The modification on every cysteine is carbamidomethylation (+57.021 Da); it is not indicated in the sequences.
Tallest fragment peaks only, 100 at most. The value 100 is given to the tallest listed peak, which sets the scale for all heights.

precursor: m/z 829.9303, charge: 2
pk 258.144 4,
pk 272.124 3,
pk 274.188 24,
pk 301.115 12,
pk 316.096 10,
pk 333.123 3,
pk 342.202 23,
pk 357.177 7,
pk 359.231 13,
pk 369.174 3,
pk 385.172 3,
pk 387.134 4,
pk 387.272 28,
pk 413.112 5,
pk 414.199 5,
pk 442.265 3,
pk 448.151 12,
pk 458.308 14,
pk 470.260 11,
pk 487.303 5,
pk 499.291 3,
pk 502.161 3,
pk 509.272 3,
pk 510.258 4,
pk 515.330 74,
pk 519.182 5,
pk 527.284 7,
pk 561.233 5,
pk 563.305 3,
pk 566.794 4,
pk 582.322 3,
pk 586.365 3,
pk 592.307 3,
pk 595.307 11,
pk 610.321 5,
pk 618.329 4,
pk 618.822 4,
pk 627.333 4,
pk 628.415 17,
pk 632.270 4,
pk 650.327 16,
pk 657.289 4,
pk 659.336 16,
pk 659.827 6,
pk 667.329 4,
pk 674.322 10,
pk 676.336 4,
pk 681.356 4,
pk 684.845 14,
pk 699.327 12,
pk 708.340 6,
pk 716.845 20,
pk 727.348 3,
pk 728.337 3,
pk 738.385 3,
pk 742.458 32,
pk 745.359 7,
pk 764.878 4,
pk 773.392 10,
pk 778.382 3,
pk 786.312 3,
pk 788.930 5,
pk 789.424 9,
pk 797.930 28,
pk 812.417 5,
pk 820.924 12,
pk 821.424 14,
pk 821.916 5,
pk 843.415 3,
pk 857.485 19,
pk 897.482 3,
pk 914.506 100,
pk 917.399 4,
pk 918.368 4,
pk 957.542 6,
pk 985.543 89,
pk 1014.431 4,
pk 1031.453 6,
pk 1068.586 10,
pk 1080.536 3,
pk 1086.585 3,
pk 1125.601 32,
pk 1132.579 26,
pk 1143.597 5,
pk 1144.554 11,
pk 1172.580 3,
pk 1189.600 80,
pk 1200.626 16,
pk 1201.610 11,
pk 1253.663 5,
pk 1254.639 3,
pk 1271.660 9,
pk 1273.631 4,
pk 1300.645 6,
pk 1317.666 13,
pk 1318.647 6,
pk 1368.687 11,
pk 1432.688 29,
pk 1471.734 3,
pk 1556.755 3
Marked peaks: 274.188 -> y2, 301.115 -> int DQG, 333.123 -> int QGM[Oxidation], 342.202 -> b3, 357.177 -> int LDQ, 387.272 -> y3, 414.199 -> int LDQG, 442.265 -> a4, 448.151 -> int DQGM[Oxidation], 458.308 -> y4, 470.260 -> b4, 499.291 -> a5, 509.272 -> b5-H2O, 510.258 -> b5-NH3, 515.330 -> y5, 527.284 -> b5, 563.305 -> y12-CH4SO^2, 566.794 -> y11^2, 595.307 -> y12^2, 610.321 -> b6-CH4SO, 627.333 -> y13-CH4SO^2, 628.415 -> y6, 650.327 -> y13-H2O^2, 657.289 -> b6-NH3, 659.336 -> y13^2, 674.322 -> b6, 681.356 -> b7-CH4SO, 684.845 -> y14-CH4SO^2, 708.340 -> y14-NH3^2, 716.845 -> y14^2, 727.348 -> b7-H2O, 742.458 -> y7, 745.359 -> b7, 764.878 -> y15-NH3^2, 773.392 -> y15^2, 797.930 -> p-CH4SO^2, 820.924 -> p-H2O^2, 821.424 -> p-NH3^2, 857.485 -> y8, 897.482 -> y9-NH3, 914.506 -> y9, 917.399 -> b9, 985.543 -> y10, 1031.453 -> b10, 1068.586 -> y11-CH4SO, 1080.536 -> b11-CH4SO, 1125.601 -> y12-CH4SO, 1132.579 -> y11, 1172.580 -> y12-NH3, 1189.600 -> y12, 1253.663 -> y13-CH4SO, 1300.645 -> y13-NH3, 1317.666 -> y13, 1368.687 -> y14-CH4SO, 1432.688 -> y14
Proposed sequence: LLDQGM[Oxidation]AGDNIGALVR (99%)
Chemical formula: C69H119N21O24S
Monoisotopic mass: 1657.8458 Da
Precursor mass error: +0.2 ppm
Bond coverage: 14 of 15
Precursor neutral mass: 1657.846 Da
Order not shown by the fragments: V15-R16

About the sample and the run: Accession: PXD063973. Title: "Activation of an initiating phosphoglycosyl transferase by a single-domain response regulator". The sample under study is from Myxococcus xanthus DK 1622. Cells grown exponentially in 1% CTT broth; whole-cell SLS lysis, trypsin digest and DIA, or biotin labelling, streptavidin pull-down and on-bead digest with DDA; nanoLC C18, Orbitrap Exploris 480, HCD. Experimental condition: strain: DK1622 background; material: cells. Protein cleavage by trypsin. Data were collected with HCD fragmentation on Orbitrap Exploris 480.